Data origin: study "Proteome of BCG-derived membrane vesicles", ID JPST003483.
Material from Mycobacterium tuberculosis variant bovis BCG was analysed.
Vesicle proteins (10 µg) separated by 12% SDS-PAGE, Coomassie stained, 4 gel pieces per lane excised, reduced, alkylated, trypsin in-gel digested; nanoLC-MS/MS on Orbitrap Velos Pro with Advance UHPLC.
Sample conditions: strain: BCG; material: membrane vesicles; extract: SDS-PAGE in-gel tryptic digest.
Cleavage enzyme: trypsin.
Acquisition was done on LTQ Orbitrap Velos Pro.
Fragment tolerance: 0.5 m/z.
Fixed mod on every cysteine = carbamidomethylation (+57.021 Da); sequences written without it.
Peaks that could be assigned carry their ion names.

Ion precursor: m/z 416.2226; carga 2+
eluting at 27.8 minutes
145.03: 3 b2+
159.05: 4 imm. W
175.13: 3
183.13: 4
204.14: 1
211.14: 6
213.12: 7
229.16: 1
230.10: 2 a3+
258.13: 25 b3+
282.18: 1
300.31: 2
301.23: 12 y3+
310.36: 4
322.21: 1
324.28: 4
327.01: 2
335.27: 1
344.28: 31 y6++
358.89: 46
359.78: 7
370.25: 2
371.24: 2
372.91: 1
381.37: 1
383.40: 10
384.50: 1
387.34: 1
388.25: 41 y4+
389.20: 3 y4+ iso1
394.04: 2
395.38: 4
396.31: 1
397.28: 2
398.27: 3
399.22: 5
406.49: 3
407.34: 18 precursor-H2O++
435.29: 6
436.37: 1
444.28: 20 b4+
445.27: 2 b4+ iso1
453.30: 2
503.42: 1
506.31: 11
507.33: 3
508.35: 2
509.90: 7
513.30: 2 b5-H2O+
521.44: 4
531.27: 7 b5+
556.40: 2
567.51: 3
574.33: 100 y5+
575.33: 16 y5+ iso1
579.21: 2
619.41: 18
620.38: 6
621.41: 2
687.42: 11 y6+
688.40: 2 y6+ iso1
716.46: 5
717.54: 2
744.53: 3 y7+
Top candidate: SGLWSPGK
Conf.: 0.99
Molecular formula: C38H58N10O11
Calculated mass: 830.4287 Da
Backbone bonds with an ion: 5 of 7
Protein match: Probable arabinosyltransferase B (embB, P9WNL7)